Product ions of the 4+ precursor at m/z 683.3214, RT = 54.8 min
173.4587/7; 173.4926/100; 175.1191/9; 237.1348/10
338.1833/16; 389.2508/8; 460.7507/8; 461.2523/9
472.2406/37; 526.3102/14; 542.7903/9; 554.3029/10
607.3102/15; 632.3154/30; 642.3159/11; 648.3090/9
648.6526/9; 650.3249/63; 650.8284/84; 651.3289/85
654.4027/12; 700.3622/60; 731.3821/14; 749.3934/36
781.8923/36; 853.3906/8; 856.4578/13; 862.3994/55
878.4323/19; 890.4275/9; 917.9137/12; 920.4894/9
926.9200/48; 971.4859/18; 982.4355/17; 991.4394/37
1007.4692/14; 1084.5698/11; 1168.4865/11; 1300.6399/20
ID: VHTPSGAVEEC[Carboxymethyl]YVSELDSDKHTIR 98%
Molecular formula: C115H180N32O43S
Intensity explained: 79%
Bonds covered: 17 of 23
Measured neutral mass: 2729.256 Da
Order not shown by the fragments: V1-H2, P4-A7, S18-D19, T22-I23
Labelled peaks:
651.3289 → y_11++ isotope
650.8284 → y_11++
650.3249 → b_7
700.3622 → y_12++
862.3994 → y_14++
926.9200 → y_15++
991.4394 → y_16++
781.8923 → y_13++
749.3934 → b_8
632.3154 → b_7-H2O
1300.6399 → y_11
878.4323 → b_9
971.4859 → y_8
982.4355 → y_16-H2O++
338.1833 → b_3
607.3102 → y_10++
731.3821 → b_8-H2O
1007.4692 → b_10
526.3102 → y_4
856.4578 → y_7
654.4027 → y_5
917.9137 → y_15-H2O++
642.3159 → y_11-NH3++
1168.4865 → b_11
1084.5698 → y_9
237.1348 → b_2
542.7903 → y_9++
175.1191 → y_1
853.3906 → y_14-H2O++
389.2508 → y_3

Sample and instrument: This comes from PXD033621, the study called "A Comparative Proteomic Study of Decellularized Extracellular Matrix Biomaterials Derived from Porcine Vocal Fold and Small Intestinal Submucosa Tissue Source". The sample was obtained from Sus scrofa. Sample details: material: vocal fold; treatment: decellularized. The protease here was trypsin. Instrument used: Orbitrap Fusion.